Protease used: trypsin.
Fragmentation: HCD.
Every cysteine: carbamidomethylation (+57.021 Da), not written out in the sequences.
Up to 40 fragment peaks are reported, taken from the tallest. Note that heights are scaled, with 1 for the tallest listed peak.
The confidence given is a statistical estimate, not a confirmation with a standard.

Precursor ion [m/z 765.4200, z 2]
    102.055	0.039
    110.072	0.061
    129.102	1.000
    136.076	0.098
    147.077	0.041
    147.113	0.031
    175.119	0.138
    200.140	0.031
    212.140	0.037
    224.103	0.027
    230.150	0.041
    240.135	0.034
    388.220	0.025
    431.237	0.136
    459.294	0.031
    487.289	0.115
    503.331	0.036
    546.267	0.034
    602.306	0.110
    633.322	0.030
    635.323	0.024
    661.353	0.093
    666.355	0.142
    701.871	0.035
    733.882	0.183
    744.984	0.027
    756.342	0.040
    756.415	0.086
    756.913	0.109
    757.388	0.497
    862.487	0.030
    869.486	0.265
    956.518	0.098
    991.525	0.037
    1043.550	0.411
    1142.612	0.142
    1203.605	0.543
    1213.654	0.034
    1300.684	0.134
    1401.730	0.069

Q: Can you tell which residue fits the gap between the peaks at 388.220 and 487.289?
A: Here the gap is 99.069, a match for valine (V) with its residue mass of 99.068.

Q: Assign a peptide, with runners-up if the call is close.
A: KTSAVSSPLLDQQR (confidence 99%)

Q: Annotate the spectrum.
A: y1 175.119; y3 431.237; y4 546.267; y7 869.486; y8 956.518; y9 1043.550; y10 1142.612; y11 1213.654; y12 1300.684; y13 1401.730; b2 230.150; b4 388.220; b5 487.289; b7 661.353; b2-H2O 212.140; a5 459.294; parent-H2O(2+) 756.415; parent-H2O(2+) 13C 756.913

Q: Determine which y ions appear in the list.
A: y1, y3, y4, y7, y8, y9, y10, y11, y12 and y13.